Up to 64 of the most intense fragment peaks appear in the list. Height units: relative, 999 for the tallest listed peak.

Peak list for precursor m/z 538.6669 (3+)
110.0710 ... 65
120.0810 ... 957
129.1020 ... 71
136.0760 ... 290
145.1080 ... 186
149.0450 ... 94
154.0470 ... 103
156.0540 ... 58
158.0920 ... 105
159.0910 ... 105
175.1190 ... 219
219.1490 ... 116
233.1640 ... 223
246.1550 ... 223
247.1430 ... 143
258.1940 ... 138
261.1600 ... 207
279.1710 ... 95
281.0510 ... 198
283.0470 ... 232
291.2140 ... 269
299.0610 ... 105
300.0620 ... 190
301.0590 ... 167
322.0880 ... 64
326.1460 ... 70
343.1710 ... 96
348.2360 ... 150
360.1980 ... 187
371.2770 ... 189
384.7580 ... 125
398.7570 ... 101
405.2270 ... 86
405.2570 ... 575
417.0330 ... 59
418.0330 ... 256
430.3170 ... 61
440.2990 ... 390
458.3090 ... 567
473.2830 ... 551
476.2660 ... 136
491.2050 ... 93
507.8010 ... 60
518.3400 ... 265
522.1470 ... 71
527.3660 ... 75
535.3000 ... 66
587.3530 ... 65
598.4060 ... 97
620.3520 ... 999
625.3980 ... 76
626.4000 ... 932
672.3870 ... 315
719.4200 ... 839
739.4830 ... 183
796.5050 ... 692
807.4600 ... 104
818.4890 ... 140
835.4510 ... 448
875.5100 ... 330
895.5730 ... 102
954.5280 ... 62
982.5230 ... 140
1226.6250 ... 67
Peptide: [iTRAQ4plex]-LLSPALGVVFLNAR
Chance of being right: 0.99
Elemental formula: C73[13C]3H128N19[15N]O18 | Monoisotopic mass: 1612.9786 Da | Error: +0.1 ppm | Explained intensity: 61% | Bonds covered: 12 of 13 | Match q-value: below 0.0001 | Organism: Mus musculus | Measured neutral mass: 1612.979 Da | Residues whose order the peaks leave open: P4-A5
Ion assignments:
175.1190: y1
246.1550: y2
360.1980: y3
473.2830: y4
620.3520: y5
719.4200: y6
818.4890: y7
875.5100: y8
258.1940: b1
371.2770: b2
458.3090: b3
626.4000: b5
739.4830: b6
796.5050: b7
895.5730: b8
158.0920: y1-NH3
343.1710: y3-NH3
440.2990: b3-H2O
430.3170: a3
598.4060: a5
219.1490: int. VF-CO
233.1640: int. FL-CO
247.1430: int. VF
261.1600: int. FL
120.0810: immonium F
145.1080: tag ion

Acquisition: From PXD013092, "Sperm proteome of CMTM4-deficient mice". Organism(s): Mus musculus. Pooled sperm proteins reduced with DTT, alkylated with iodoacetamide, trypsin digested overnight, iTRAQ labelled; analysed on a Q Exactive. Experimental condition: material: sperm; itraq mix: Cmtm4 knockout and wild type. Proteins were digested with trypsin. Measurements were performed with Q Exactive as the instrument.